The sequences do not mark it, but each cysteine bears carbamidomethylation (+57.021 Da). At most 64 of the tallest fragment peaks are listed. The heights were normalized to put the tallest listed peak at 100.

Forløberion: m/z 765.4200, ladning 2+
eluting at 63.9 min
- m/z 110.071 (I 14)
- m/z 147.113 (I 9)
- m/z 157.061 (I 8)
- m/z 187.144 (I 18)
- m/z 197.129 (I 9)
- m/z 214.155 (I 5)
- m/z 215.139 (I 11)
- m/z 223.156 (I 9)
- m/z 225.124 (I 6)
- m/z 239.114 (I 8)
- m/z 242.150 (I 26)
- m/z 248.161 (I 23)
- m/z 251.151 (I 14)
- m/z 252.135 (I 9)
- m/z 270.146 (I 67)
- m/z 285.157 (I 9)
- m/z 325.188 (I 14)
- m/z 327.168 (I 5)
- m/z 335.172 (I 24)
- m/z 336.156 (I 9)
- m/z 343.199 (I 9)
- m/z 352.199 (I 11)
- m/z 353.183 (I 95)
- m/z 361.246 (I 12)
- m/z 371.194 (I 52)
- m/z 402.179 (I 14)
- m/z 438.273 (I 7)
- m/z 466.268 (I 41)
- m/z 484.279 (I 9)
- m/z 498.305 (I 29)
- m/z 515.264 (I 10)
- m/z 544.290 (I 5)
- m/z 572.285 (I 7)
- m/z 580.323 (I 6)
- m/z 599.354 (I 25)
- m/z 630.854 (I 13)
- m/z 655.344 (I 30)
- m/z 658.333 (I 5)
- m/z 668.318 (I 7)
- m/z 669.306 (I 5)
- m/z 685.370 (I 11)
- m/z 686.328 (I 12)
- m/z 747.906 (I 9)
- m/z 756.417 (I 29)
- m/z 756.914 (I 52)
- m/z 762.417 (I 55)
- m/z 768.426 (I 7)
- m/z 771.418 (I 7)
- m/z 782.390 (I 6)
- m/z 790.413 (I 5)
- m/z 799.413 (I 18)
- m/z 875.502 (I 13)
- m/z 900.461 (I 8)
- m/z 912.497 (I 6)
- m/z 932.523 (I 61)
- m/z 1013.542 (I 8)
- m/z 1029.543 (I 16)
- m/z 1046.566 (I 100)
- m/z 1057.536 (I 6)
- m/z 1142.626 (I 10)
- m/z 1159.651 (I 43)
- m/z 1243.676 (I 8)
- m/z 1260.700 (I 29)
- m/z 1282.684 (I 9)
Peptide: [Formyl]-QLTLNGIYTHITK (fairly high, 90%)
PTMs: formylation on the N-terminus
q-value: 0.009
Taxon: Homo sapiens
Measured neutral mass: 1528.825 Da
Residues the ladder does not order: none
Peak identities: {"Imm-H": 110.071, "y1": 147.113, "b1": 157.061, "internal-LT-CO": 187.144, "internal-LT-H2O": 197.129, "internal-LT": 215.139, "internal-HI-CO": 223.156, "internal-TH": 239.114, "a2": 242.150, "y2": 248.161, "internal-HI": 251.151, "b2-H2O": 252.135, "b2": 270.146, "internal-LNG": 285.157, "a3": 343.199, "internal-THI": 352.199, "b3-H2O": 353.183, "y3": 361.246, "b3": 371.194, "internal-YTH": 402.179, "b4-H2O": 466.268, "b4": 484.279, "y4": 498.305, "internal-IYTH": 515.264, "y5": 599.354, "y11 2+": 630.854, "b6": 655.344, "precursor-H2O 2+": 756.417, "precursor-NH3 2+": 756.914, "y6": 762.417, "b7": 768.426, "y7": 875.502, "y8": 932.523, "y9-NH3": 1029.543, "y9": 1046.566, "y10-NH3": 1142.626, "y10": 1159.651, "y11-NH3": 1243.676, "y11": 1260.700, "b11": 1282.684}

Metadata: Biological source: Homo sapiens. Recorded for this sample: material: immunoprecipitated FOXK2 protein; extract: FOXK2 immunoprecipitation, S-Trap digest. Enzyme used for proteolysis: trypsin. Mass spectrometer: Orbitrap Fusion Lumos. Fragmentation method: HCD.